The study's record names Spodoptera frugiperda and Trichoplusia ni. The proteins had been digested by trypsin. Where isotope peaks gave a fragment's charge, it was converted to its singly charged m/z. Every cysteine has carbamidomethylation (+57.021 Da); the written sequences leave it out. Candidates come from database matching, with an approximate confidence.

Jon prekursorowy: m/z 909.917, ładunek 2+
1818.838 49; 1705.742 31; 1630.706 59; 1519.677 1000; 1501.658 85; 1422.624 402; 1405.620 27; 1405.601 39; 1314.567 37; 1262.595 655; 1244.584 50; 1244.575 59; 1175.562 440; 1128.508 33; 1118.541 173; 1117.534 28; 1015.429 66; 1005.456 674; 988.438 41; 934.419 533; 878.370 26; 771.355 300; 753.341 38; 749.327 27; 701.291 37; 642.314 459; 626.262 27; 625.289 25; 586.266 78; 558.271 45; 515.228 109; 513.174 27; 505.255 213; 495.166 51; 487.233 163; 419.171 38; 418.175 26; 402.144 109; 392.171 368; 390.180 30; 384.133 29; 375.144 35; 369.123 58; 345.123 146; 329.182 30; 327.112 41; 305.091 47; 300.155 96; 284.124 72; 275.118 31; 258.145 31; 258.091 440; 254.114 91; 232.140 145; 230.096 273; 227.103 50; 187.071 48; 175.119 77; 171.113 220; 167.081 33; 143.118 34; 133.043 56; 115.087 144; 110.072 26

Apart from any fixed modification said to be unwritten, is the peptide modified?
The answer is no.

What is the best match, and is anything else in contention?
IGEPCSGLAYEHICGR, probability 99%

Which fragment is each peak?
110.072 is imm H | 133.043 is imm C(cam) | 143.118 is a2 | 171.113 is b2 | 175.119 is y1 | 187.071 is internal-GE | 227.103 is internal-EP | 230.096 is internal-PC-CO | 232.140 is y2 | 258.091 is internal-PC | 258.145 is internal-SGL | 284.124 is internal-GEP | 300.155 is b3 | 305.091 is internal-CSG | 327.112 is internal-PCS-H2O | 329.182 is internal-SGLA | 345.123 is internal-PCS | 375.144 is y3-NH3 | 392.171 is y3 | 402.144 is internal-PCSG | 418.175 is internal-CSGL | 505.255 is y4 | 515.228 is internal-PCSGL | 586.266 is internal-PCSGLA | 625.289 is y5-NH3 | 626.262 is b6-H2O | 642.314 is y5 | 701.291 is b7 | 753.341 is y6-H2O | 771.355 is y6 | 934.419 is y7 | 988.438 is y8-NH3 | 1005.456 is y8 | 1118.541 is y9 | 1175.562 is y10 | 1244.584 is y11-H2O | 1262.595 is y11 | 1314.567 is b12 | 1405.601 is y12-NH3 | 1422.624 is y12 | 1501.658 is y13-H2O | 1519.677 is y13 | 1630.706 is y14-H2O | 1705.742 is y15

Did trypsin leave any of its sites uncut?
It has none.

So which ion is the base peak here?
The ion at m/z 1519.677 is y13, corresponding to the last 13 residues (PCSGLAYEHICGR), charge 1+.